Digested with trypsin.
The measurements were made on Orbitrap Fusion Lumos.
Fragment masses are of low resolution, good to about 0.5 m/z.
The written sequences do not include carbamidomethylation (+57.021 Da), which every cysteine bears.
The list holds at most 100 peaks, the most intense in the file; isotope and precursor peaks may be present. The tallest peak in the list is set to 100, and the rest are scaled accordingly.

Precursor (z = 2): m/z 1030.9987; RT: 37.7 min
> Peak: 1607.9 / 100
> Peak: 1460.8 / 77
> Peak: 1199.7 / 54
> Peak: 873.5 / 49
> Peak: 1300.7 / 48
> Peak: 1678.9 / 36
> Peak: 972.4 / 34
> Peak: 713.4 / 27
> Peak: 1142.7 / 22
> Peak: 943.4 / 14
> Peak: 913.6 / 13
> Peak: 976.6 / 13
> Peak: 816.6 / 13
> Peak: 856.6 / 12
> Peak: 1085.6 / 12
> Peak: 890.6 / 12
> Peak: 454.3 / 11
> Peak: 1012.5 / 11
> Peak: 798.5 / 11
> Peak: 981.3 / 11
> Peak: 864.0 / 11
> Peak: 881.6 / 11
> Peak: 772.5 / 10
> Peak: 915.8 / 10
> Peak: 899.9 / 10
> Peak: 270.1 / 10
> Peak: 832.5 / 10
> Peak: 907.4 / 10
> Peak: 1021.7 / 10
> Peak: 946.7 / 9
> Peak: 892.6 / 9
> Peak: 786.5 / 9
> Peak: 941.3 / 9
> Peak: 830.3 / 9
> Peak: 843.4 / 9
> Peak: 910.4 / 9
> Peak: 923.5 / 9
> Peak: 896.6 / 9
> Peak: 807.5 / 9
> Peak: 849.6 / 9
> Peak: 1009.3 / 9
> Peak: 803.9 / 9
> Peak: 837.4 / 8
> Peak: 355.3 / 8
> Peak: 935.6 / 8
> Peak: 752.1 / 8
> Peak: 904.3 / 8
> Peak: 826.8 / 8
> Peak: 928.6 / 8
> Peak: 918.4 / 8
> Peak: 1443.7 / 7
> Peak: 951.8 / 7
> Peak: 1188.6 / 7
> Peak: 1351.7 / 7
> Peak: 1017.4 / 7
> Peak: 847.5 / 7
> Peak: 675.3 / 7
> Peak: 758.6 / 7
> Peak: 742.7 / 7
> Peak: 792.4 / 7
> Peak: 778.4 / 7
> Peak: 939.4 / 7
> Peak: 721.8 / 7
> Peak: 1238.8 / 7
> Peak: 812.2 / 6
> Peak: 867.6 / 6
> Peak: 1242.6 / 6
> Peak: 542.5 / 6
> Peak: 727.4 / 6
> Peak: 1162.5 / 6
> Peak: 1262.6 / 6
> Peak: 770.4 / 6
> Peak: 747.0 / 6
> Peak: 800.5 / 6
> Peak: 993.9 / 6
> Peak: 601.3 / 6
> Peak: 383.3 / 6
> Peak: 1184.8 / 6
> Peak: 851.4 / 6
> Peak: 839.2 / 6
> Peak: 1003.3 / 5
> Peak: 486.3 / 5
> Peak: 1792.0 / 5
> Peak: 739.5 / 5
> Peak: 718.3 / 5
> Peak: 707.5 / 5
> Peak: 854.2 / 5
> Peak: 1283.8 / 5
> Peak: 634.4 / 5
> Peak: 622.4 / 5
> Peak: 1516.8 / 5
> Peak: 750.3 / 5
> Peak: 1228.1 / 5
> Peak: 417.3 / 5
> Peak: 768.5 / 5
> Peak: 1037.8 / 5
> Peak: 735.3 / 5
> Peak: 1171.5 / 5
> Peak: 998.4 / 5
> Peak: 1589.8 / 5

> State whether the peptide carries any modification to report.
No modification to report.

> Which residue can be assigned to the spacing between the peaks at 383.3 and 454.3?
The gap amounts to 71.0; the matching residue is alanine (A) at residue mass 71.0.

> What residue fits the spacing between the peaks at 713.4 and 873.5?
Gap 160.1: cysteine (C) with carbamidomethylation, residue mass 160.0.

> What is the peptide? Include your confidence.
DGPLAFCTGGLVCPAQLER [99%]

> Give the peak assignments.
417.3 y3+; 713.4 y6+; 873.5 y7+; 972.4 y8+; 1085.6 y9+; 1142.7 y10+; 1199.7 y11+; 1300.7 y12+; 1460.8 y13+; 1607.9 y14+; 1678.9 y15+; 1792.0 y16+; 896.6 y16++; 270.1 b3+; 383.3 b4+; 454.3 b5+; 601.3 b6+; 976.6 b10+; 1188.6 b12+; 1516.8 b15+; 856.6 y7-NH3+; 1283.8 y12-NH3+; 1443.7 y13-NH3+; 1589.8 y14-H2O+; 355.3 a4+

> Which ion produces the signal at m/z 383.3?
Peak at m/z 383.3, assigned b4+: the first 4 residues (DGPL), charge 1+.

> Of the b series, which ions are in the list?
b3, b4, b5, b6, b10, b12 and b15.

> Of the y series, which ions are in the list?
y3, y6, y7, y8, y9, y10, y11, y12, y13, y14, y15 and y16.

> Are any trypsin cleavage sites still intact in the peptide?
No missed cleavages.